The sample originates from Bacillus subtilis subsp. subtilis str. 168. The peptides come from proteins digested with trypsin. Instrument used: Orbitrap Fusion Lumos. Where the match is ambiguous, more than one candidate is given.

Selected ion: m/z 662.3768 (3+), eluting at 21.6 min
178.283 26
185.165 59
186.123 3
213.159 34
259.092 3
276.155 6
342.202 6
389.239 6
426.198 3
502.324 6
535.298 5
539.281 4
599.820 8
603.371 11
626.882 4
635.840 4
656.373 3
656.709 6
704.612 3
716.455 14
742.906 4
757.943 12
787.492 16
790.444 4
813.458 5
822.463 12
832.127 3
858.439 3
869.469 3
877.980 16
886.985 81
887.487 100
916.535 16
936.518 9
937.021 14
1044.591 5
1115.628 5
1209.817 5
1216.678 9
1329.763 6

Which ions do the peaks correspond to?
276.155 (y2 +EK); 389.239 (y3 +I); 502.324 (y4 +L); 603.371 (y5 +T); 716.455 (y6 +L); 787.492 (y7 +A); 916.535 (y8 +E); 1044.591 (y9 +Q); 1115.628 (y10 +A); 1216.678 (y11 +T); 1329.763 (y12 +L); 757.943 (y14++ +GK); 822.463 (y15++ +E); 886.985 (y16++ +E); 936.518 (y17++ +V); 213.159 (b2 +LV); 342.202 (b3 +E); 535.298 (b10++); 599.820 (b11++ +E); 813.458 (y15-H2O++); 877.980 (y16-H2O++); 185.165 (a2); 186.123 (int GK); 259.092 (int EE); 887.487 (y16++ 13C); 937.021 (y17++ 13C)

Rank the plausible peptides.
LVEEGKLTAQEALTLIEK
How sure: 0.99